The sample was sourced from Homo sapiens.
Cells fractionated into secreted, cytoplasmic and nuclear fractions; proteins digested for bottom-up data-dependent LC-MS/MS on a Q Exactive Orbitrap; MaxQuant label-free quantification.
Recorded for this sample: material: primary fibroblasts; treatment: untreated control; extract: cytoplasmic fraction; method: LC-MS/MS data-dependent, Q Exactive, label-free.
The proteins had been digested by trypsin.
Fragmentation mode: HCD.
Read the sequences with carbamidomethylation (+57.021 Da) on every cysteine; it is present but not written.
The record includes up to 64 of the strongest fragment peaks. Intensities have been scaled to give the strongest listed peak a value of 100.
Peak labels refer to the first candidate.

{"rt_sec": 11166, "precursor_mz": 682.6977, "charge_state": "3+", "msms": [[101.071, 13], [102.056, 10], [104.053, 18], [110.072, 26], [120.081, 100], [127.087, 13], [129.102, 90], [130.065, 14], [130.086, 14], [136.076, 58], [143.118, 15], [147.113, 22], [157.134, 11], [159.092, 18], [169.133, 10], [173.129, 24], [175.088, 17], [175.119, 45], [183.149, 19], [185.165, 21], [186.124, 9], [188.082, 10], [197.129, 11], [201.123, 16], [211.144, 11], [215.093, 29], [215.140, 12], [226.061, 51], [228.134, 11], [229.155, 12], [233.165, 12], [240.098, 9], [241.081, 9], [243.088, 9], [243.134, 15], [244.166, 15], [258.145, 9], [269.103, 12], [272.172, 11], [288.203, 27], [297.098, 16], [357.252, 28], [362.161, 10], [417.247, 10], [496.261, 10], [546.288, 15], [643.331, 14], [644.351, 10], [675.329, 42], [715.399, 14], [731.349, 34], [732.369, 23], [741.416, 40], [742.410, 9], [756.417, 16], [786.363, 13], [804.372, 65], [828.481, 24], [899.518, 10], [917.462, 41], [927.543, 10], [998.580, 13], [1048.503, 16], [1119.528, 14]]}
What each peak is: 175.12 [y1+]; 288.20 [y2+]; 417.25 [y3+]; 546.29 [y4+]; 675.33 [y5+]; 804.37 [y6+]; 917.46 [y7+]; 1048.50 [y8+]; 1119.53 [y9+]; 715.40 [b7+]; 828.48 [b8+]; 927.54 [b9+]; 998.58 [b10+]; 786.36 [y6-H2O+]; 143.12 [a2+]; 258.15 [int(GIS)]; 102.06 [immonium E]; 104.05 [immonium M]
Top hit: IGISKSELVAMLEEEELR 0.99
Elemental formula: C88H152N22O31S
Precursor error: -0.1 ppm
Source protein: ADP-ribosylation factor-like protein 1 (ARL1, P40616)
Observed mass: 2045.071 Da
Order not shown by the fragments: I1-E7